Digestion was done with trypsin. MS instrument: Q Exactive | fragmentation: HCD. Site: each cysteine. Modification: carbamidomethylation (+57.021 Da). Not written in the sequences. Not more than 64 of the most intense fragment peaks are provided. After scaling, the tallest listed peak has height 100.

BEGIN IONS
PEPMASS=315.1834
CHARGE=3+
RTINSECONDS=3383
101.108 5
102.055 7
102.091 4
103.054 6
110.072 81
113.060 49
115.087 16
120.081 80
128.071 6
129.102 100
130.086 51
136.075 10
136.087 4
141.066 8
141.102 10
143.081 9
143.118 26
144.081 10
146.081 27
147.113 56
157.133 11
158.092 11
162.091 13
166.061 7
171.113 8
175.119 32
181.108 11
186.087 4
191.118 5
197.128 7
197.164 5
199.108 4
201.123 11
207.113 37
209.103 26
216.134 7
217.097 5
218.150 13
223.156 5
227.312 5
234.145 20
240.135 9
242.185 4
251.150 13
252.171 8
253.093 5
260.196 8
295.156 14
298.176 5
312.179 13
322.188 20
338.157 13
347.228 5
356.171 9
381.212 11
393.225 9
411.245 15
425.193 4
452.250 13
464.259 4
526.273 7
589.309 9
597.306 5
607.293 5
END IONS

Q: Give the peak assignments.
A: 101.108 [imm. K], 110.072 [imm. H], 120.081 [imm. F], 129.102 [y1-H2O], 130.086 [y1-NH3], 143.118 [a2], 147.113 [y1], 171.113 [b2], 216.134 [y2-H2O], 234.145 [y2], 295.156 [y5++], 322.188 [ALH internal], 356.171 [HAF internal], 381.212 [y3], 393.225 [AALH internal], 452.250 [y4], 589.309 [y5]

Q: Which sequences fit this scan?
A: VAALHAFSK
Chance of being right: 99%

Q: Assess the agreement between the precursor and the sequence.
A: A theoretical m/z of 315.1835 puts the error at -0.3 ppm.

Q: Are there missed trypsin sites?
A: No site was missed.

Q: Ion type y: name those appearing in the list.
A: y1, y2, y3, y4 and y5.

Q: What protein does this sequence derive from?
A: Apolipophorins (apolpp, Q9V496), residues 500 to 508; number of other genes with the same peptide: 1.